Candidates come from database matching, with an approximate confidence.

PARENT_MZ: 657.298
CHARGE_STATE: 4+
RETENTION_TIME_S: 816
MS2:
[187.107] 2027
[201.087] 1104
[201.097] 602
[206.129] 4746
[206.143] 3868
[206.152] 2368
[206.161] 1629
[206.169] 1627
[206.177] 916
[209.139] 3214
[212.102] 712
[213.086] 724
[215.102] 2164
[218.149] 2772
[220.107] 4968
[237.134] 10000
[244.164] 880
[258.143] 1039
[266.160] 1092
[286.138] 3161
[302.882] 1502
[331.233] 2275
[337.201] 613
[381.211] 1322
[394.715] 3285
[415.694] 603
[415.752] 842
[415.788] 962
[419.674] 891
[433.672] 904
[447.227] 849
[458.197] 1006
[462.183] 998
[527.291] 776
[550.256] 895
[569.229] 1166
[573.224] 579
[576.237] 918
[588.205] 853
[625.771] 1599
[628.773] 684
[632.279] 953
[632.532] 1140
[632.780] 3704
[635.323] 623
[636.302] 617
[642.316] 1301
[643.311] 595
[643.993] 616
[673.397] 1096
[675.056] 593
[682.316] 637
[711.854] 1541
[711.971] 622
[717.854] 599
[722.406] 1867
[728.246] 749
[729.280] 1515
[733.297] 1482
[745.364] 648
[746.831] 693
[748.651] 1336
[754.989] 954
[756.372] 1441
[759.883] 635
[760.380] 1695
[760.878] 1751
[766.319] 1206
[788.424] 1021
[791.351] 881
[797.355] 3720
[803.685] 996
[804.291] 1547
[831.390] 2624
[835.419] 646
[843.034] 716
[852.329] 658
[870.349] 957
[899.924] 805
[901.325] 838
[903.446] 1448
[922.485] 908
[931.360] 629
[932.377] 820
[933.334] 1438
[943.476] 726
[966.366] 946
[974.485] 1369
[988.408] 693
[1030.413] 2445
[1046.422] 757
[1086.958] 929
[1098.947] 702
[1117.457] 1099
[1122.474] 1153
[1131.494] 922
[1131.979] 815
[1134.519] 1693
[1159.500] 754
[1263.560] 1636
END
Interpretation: VHKE(me)C(cam)C(cam)HGDLLEC(cam)ADDRADLAK [toss-up, 55%]; VHK(me)EC(cam)C(cam)HGDLLEC(cam)ADDRADLAK [long shot, 30%]
Source protein: Albumin (ALB, P02769); Taxon: Bos taurus
Peak labels under the best match: 209.14 -> a2+, 218.15 -> y2+, 237.13 -> b2+, 286.14 -> int(GDL), 331.23 -> y3+, 337.20 -> y6++, 394.72 -> y7++, 458.20 -> int(ADDR), 569.23 -> b9++, 625.77 -> b10++, 632.28 -> y11++, 632.53 -> y21++++, 673.40 -> y6+, 682.32 -> b11++, 745.36 -> y13++, 746.83 -> b12++, 788.42 -> y7+, 797.36 -> y20+++, 803.69 -> b20+++, 831.39 -> y15++, 843.03 -> y21+++, 899.92 -> y16++, 903.45 -> y8+, 974.49 -> y9+, 1122.47 -> y19-H2O++, 1134.52 -> y10+, 1263.56 -> y11+

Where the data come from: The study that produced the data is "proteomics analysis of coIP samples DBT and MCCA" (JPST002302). organism=Mus musculus. Heart lysates in RIPA buffer immunoprecipitated with anti-DBT, anti-MCCA or IgG on protein G beads; tryptic peptides analysed label-free by nanoLC C18 on Q Exactive HF, positive ESI, data-dependent acquisition. Sample conditions: treatment: anti-DBT antibody pull-down. The digestion used trypsin. Fragmentation by HCD.